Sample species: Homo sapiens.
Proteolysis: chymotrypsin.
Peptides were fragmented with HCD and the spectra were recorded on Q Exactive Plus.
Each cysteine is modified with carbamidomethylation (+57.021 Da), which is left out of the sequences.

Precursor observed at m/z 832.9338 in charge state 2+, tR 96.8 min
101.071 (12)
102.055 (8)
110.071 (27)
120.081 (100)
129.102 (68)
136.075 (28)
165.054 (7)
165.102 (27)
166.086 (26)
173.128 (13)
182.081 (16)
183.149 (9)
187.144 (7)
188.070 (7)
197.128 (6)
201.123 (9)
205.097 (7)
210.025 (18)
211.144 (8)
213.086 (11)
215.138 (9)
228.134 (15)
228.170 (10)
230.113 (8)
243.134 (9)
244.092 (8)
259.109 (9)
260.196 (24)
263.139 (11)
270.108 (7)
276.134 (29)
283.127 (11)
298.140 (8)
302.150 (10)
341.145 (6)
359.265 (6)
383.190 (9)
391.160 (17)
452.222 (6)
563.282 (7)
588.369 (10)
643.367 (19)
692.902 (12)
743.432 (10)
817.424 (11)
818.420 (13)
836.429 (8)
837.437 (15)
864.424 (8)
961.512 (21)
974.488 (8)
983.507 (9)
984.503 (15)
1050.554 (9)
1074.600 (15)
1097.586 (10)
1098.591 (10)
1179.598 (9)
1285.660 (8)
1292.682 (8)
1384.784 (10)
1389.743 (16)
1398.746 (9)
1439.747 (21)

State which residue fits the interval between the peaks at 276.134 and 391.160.
Delta = 115.026; match: aspartate (D) (residue mass 115.027).

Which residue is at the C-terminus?
Leucine or isoleucine, written L/I.

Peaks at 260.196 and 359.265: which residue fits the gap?
The separation is 99.069, consistent with valine (V) at residue mass 99.068.

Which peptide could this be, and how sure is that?
  FQDSLINQMTQVKL [99%]

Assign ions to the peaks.
| m/z | ion |
|---|---|
| 120.081 | Imm-F |
| 276.134 | b2 |
| 260.196 | y2 |
| 961.512 | y8 |
| 391.160 | b3 |
| 1389.743 | y12 |
| 1074.600 | y9 |
| 101.071 | Imm-Q |
| 588.369 | y5 |
| 259.109 | b2-NH3 |
| 359.265 | y3 |

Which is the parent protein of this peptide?
Inositol polyphosphate-4-phosphatase type I A (INPP4A, Q96PE3), residues 104 to 117.